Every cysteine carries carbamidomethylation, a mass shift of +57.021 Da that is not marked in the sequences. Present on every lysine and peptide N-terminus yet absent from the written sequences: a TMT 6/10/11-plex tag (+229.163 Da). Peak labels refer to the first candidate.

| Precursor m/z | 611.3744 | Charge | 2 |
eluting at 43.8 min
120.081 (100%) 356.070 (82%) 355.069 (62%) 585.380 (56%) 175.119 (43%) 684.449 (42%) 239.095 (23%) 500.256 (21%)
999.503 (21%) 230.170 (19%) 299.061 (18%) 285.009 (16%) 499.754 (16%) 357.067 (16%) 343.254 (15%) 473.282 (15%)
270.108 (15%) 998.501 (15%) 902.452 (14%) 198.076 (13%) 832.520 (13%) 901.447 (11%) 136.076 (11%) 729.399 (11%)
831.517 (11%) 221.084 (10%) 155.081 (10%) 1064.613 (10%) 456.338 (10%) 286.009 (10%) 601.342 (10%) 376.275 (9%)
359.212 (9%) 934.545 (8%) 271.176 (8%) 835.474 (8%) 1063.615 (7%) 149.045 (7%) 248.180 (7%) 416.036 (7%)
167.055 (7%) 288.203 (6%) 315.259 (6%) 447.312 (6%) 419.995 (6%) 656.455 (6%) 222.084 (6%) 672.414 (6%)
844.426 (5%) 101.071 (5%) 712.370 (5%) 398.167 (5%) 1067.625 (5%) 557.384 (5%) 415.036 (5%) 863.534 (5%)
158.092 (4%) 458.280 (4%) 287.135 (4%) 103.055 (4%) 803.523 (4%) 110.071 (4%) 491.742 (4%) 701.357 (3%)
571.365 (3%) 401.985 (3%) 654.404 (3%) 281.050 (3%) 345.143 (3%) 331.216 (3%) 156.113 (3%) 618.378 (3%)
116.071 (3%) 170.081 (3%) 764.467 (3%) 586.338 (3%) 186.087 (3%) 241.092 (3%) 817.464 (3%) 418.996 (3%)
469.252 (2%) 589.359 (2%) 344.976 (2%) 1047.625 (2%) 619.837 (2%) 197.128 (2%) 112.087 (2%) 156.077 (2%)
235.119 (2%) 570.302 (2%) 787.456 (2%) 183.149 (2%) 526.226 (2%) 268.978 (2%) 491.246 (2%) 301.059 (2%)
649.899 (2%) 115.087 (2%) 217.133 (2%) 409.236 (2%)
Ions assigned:
mz,ion
175.119,y1 +R
288.203,y2 +L
764.467,y6
863.534,y7 +V
359.212,b1 +E
458.280,b2 +V
571.365,b3 +L
672.414,b4 +T
835.474,b5 +Y
934.545,b6 +V
1047.625,b7 +L
158.092,y1-NH3
271.176,y2-NH3
654.404,b4-H2O
817.464,b5-H2O
331.216,a1
112.087,Imm-R-NH3
136.076,Imm-Y
230.170,intact tag
ID: EVLTYVLR
ID confidence: fairly confident
Next best: none
Modified residues: only the fixed ones | Chemical formula: C54[13C]4H97N12[15N]O15 | Theoretical neutral mass: 1220.7332 Da | Precursor mass error: +0.9 ppm | Intensity explained: 15% | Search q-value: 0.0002 | Measured neutral mass: 1220.734 Da | Order not fixed by the main ion series: none
Probably co-isolated: IIEVFPGDQQGQIR/3 at m/z 610.35, with b2 456.338, y4 473.282, b3 585.380, y5 601.342, b4 684.449, y6 729.399, b5 831.517, y7 844.426, y8 901.447, y9 998.501

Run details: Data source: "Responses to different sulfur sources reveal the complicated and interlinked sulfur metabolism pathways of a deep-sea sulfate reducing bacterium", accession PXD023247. The material is from Oceanidesulfovibrio marinus. Experimental condition: run type: fraction series; strain: CS1; material: cells. The proteins had been digested by trypsin. Note that the data were acquired on Q Exactive Plus with HCD fragmentation.